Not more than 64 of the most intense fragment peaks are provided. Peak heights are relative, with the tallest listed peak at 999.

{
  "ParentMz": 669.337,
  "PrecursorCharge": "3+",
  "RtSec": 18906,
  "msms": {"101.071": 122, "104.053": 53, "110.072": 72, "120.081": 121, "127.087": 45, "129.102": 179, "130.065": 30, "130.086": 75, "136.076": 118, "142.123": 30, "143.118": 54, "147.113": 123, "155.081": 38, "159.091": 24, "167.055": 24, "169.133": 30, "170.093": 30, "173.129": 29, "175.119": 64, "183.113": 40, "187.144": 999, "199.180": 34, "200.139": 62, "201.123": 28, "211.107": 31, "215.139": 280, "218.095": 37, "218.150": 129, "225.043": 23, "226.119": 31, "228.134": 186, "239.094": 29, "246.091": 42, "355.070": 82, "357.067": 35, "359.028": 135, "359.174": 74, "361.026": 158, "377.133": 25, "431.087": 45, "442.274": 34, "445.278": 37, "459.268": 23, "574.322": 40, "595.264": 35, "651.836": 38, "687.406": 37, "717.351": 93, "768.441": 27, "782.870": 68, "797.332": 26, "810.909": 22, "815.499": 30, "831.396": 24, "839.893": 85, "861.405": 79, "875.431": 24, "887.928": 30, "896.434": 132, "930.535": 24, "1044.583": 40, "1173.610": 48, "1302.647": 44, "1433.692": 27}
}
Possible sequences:
* TILNMMEENDKLENIAK 99%
Calculated mass: 2004.9860 Da
Explained intensity: 63%
Bonds covered: 13 of 16
Source protein: Cilia- and flagella-associated protein 43 (CFAP43, Q8NDM7)
Residues the ladder does not order: T1-I2, E8-N9, N14-I15
Fragment ions: {"Imm-M": 104.053, "y1-H2O": 129.102, "y1-NH3": 130.086, "y1": 147.113, "a2": 187.144, "y2-H2O": 200.139, "y2-NH3": 201.123, "b2": 215.139, "int NM-CO": 218.095, "y2": 218.150, "int LN": 228.134, "int NM": 246.091, "int LNM": 359.174, "int NMM": 377.133, "y4": 445.278, "y5": 574.322, "y11++": 651.836, "y6": 687.406, "y12++": 717.351, "y13++": 782.870, "y7": 815.499, "y14++": 839.893, "y15-NH3++": 887.928, "y15++": 896.434, "y8": 930.535, "y10": 1173.610, "y11": 1302.647, "y12": 1433.692}

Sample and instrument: Sample organism: Homo sapiens. Recorded for this sample: material: ejaculated spermatozoa. The digest was prepared with trypsin. Fragmentation by HCD.